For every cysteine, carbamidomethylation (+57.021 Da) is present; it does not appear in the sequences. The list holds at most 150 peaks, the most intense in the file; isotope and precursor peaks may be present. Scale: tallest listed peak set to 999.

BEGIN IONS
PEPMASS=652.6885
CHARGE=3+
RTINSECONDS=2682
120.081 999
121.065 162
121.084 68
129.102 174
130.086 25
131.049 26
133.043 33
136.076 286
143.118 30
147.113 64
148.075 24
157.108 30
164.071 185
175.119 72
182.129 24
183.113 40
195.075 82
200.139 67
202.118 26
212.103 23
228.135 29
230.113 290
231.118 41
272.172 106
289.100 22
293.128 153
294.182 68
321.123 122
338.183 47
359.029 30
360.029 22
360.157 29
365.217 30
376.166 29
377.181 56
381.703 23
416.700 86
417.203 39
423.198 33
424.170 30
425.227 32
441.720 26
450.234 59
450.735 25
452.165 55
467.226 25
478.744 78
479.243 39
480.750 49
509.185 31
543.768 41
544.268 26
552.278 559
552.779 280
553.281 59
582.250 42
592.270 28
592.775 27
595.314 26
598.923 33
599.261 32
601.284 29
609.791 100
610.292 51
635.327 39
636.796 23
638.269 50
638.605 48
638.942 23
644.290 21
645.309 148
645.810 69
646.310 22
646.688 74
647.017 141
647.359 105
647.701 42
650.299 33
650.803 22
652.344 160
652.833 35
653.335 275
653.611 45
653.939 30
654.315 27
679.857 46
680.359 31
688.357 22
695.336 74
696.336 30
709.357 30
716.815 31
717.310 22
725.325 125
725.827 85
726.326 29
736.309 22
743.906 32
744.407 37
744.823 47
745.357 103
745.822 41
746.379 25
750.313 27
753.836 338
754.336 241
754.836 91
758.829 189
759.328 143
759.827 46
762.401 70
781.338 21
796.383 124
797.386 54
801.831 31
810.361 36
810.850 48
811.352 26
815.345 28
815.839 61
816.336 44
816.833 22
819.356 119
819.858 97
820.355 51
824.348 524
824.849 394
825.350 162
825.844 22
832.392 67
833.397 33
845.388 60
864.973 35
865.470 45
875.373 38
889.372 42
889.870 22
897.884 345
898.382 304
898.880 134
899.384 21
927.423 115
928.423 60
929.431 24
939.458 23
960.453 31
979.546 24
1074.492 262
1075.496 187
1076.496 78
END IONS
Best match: QVELKAVIDKHIDEYR (probable)
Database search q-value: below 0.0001
Source protein: Apolipoprotein A-I (LOC127362115, A0A8P4GDQ8)
Residues: 121-136
Protein's organism: Dicentrarchus labrax
Order taken from the database: Q1-V2, E3-L4, A6-D9
Identified fragments:
* 136.076 = Y immonium
* 647.017 = precursor-NH3 3+
* 416.700 = y6 2+
* 695.336 = y5
* 646.688 = precursor-H2O 3+
* 175.119 = y1
* 200.139 = a2
* 832.392 = y6
* 480.750 = y7 2+
* 338.183 = y2
* 679.857 = y11 2+
* 865.470 = y14 2+ M+1
* 582.250 = y4
* 417.203 = y6 2+ M+1
* 635.327 = y10-H2O 2+
* 744.407 = y12 2+ M+1
* 864.973 = y14 2+
* 833.397 = y6 M+1
* 743.906 = y12 2+
* 680.359 = y11 2+ M+1
* 157.108 = y1-H2O
* 696.336 = y5 M+1
* 228.135 = b2
* 467.226 = y3
* 979.546 = b9-NH3
Likely co-fragmented peptide: TQFMSNTEAFK (2+, m/z 652.30): y1 147.113, b2 230.113, y2 294.182, y3 365.217, b3 377.181, y5 595.314, y6 709.357, y7 796.383, y8 927.423, y9 1074.492

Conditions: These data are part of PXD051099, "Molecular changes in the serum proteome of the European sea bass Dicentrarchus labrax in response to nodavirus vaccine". Origin (species): Dicentrarchus labrax. Enzyme used for proteolysis: trypsin. Instrument | Orbitrap Exploris 480.